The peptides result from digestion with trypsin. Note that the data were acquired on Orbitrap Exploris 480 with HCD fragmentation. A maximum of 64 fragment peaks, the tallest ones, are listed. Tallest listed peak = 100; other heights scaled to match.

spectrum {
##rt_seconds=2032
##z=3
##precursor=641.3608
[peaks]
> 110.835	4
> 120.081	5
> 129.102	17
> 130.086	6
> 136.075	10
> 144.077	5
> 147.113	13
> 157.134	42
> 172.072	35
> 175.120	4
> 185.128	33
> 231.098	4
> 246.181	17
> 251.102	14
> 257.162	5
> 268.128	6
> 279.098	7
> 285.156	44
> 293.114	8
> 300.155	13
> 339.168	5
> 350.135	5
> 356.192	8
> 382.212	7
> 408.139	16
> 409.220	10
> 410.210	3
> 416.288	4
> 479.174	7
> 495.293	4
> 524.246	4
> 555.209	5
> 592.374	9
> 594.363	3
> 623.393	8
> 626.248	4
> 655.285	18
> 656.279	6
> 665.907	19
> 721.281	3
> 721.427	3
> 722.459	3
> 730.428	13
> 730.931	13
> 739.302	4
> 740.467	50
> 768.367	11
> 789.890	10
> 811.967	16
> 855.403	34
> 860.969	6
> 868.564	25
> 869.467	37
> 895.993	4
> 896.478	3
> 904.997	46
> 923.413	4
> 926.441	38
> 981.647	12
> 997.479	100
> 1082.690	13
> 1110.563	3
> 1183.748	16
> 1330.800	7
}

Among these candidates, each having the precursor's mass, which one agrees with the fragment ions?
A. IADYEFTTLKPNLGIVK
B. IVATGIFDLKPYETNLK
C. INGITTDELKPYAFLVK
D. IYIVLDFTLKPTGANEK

A: IADYEFTTLKPNLGIVK.

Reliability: 99%
Interpreted peaks:
- 147.113: y1 +K
- 246.181: y2 +V
- 416.288: y4 +GI
- 740.467: y7 +PNL
- 868.564: y8 +K
- 981.647: y9 +L
- 1082.690: y10 +T
- 1183.748: y11 +T
- 592.374: y11^2+
- 1330.800: y12 +F
- 665.907: y12^2+
- 730.428: y13^2+ +E
- 811.967: y14^2+ +Y
- 869.467: y15^2+ +D
- 904.997: y16^2+ +A
- 185.128: b2 +IA
- 300.155: b3 +D
- 129.102: y1-18
- 130.086: y1-17
- 721.427: y13-18^2+
- 860.969: y15-17^2+
- 895.993: y16-18^2+
- 896.478: y16-17^2+
- 923.413: b8-18
- 157.134: a2
- 251.102: DY-28 internal
- 279.098: DY internal
- 293.114: YE internal
- 350.135: ADY internal
- 382.212: PNLG internal
- 408.139: DYE internal
- 479.174: ADYE internal
- 495.293: PNLGI internal
- 555.209: DYEF internal
- 594.363: PNLGIV internal
- 120.081: immonium F
- 136.075: immonium Y
- 730.931: y13^2+ isotope
Further peaks fit a co-eluting peptide: NGIAASIMDYAR (2+), giving b2 172.072, y1 175.120, b3 285.156, b4 356.192, y3 409.220, y4 524.246, y5 655.285, y6 768.367, y7 855.403, y8 926.441, y9 997.479, y10 1110.563